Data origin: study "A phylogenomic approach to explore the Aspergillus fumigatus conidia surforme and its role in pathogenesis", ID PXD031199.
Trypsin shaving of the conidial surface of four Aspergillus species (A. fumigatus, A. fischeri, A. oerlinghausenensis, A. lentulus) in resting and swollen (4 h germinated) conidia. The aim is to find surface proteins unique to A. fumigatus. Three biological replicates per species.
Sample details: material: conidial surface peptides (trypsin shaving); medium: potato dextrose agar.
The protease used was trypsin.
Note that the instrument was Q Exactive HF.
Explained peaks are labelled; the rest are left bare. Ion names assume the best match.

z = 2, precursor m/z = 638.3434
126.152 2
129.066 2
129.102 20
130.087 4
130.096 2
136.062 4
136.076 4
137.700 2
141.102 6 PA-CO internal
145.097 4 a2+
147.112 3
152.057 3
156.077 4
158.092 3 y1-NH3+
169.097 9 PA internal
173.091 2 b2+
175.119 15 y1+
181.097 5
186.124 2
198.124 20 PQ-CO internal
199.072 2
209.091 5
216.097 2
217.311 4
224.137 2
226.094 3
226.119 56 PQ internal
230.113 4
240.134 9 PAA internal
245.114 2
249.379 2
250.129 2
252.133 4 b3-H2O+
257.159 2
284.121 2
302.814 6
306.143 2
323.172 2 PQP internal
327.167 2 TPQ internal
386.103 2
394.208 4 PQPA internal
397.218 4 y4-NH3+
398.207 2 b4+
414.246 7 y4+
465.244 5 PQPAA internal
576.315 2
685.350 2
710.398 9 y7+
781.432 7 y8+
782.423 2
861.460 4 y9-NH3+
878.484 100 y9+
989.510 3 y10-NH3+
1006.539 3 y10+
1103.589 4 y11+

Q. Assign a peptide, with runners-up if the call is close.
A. ATPQPAAPQPAAR, near certain

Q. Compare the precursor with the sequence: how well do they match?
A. Calculated m/z 638.3438 implies an error of -0.7 ppm.

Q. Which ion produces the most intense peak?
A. That's y9+ at m/z 878.484, in other words the last 9 residues (PAAPQPAAR), charge 1+.

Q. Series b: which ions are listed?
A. b2 and b4.

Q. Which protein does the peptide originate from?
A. Myosin-1 (myoA, A1DBH2, Neosartorya fischeri), residues 1028 to 1040 (other genes whose proteins hold it: 6).